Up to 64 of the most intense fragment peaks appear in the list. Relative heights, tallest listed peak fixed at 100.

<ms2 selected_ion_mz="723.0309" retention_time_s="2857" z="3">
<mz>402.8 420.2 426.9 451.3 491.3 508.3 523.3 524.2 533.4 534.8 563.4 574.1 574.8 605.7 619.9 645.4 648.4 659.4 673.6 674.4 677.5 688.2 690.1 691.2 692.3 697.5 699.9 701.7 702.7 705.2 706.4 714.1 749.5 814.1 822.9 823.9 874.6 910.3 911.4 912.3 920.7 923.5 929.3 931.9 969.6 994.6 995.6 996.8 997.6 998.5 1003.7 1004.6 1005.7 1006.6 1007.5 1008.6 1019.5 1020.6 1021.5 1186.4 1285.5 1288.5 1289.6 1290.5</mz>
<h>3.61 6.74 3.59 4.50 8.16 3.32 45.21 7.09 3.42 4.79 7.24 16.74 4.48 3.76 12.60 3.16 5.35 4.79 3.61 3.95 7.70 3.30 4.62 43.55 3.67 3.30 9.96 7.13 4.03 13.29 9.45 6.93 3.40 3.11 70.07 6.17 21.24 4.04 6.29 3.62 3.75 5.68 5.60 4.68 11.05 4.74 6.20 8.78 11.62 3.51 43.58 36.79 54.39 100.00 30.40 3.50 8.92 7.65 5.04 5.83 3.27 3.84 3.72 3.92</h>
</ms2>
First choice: [+304.2071]-DK[+304.2071]ESGIC[+57.0215]MDSGGFR (confidence 0.99)
PTMs: a TMTpro tag on the N-terminus, a TMTpro tag on K2 and carbamidomethylation on C7; Molecular formula: C78[13C]14H149N21[15N]4O30S2; Theoretical neutral mass: 2166.0695 Da; Explained intensity: 27%; Protein: Secernin-2 (SCRN2, Q96FV2); Residues: 271-284; Taxon: Homo sapiens; Order taken from the database: K2-E3, S4-I6, M8-D9, S10-G12
Marked peaks: b1 at 420.2, b3^2 at 491.3, y5 at 523.3, y5 iso1 at 524.2, b6^2 at 619.9, b7^2 at 699.9, b9^2 at 822.9, y13^2 at 874.6, b12^2 at 923.5, y8 at 929.3, b13^2 at 996.8, y11 at 1186.4

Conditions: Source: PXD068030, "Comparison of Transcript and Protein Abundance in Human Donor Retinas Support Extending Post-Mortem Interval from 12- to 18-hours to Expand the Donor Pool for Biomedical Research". Sample origin: Homo sapiens. Enzyme: trypsin. Instrument: Orbitrap Eclipse (fragmentation by CID). Low-resolution MS/MS; allow 0.5 m/z on fragment masses.